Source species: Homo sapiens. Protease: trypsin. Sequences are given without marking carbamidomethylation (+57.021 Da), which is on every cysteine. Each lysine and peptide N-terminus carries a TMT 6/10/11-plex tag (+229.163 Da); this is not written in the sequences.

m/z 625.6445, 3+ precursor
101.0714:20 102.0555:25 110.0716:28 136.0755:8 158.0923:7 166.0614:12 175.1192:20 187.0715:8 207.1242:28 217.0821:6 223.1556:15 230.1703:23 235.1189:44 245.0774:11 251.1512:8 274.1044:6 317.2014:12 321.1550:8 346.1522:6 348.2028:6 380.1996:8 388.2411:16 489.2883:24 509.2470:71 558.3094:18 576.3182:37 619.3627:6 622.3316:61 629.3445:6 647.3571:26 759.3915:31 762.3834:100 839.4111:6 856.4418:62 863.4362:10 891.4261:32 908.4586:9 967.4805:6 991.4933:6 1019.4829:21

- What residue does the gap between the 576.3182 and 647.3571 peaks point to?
  The spacing comes out at 71.0389. That corresponds to alanine (A), residue mass 71.0371.

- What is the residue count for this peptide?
  The peptide has 15 residues.

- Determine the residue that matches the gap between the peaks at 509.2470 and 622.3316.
  Peak-to-peak difference 113.0846; matches leucine or isoleucine (L/I), residue mass 113.0841.

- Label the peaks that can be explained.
  - 101.0714: immonium Q
- 102.0555: immonium E
- 110.0716: immonium H
- 136.0755: immonium Y
- 158.0923: y1-NH3
- 175.1192: y1
- 187.0715: int AD
- 207.1242: int PH-CO
- 217.0821: int DE-CO
- 223.1556: int HI-CO
- 230.1703: intact tag
- 235.1189: int PH
- 245.0774: int DE
- 251.1512: int HI
- 274.1044: int SAD
- 317.2014: b1
- 321.1550: y2-NH3
- 348.2028: int PHI
- 380.1996: y6 2+
- 388.2411: b2
- 489.2883: b3
- 509.2470: y4
- 558.3094: b4-H2O
- 576.3182: b4
- 619.3627: a5
- 622.3316: y5
- 629.3445: b5-H2O
- 647.3571: b5
- 759.3915: y6
- 762.3834: b6
- 839.4111: y7-NH3
- 856.4418: y7
- 863.4362: a7
- 891.4261: b7
- 967.4805: y8-NH3
- 991.4933: a8
- 1019.4829: b8

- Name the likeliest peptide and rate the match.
  SATSADEQPHIGNYR (prob. 99%)

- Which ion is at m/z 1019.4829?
  Ion b8 is the peak at m/z 1019.4829: the first 8 residues (SATSADEQ), charge 1+.

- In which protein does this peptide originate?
  Serine/threonine-protein kinase MARK2 (MARK2, Q7KZI7), residues 40 to 54.

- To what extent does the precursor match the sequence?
  The calculated value is m/z 625.6447, and the resulting error is -0.3 ppm.

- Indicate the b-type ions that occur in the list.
  b1, b2, b3, b4, b5, b6, b7 and b8.